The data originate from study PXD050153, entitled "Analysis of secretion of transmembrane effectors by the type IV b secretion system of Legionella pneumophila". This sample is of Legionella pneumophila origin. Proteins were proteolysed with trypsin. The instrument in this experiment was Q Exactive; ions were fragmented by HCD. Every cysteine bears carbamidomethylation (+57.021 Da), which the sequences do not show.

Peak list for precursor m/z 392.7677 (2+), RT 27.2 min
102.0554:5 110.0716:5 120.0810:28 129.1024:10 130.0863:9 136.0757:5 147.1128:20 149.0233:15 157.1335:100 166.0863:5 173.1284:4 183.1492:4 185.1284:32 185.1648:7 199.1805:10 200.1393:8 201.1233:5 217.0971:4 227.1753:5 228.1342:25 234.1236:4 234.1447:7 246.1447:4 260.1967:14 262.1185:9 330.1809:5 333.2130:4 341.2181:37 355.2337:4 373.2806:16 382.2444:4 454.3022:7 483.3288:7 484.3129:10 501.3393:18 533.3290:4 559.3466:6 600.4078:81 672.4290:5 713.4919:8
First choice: ALVQLIK, 99%
Modifications: none; Precursor error: -1.2 ppm; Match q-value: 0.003; Order taken from the database: none
Annotated peaks: a2 = 157.13, y5 = 600.41, internal-LVQ = 341.22, b2 = 185.13, internal-VQ = 228.13, y1 = 147.11, y4 = 501.34, y3 = 373.28, y2 = 260.20, internal-LI-CO = 199.18, y1-H2O = 129.10, y4-NH3 = 484.31, y1-NH3 = 130.09, y6 = 713.49, internal-VQ-CO = 200.14, internal-LVQL = 454.30, y4-H2O = 483.33, internal-LI = 227.18, internal-QLI = 355.23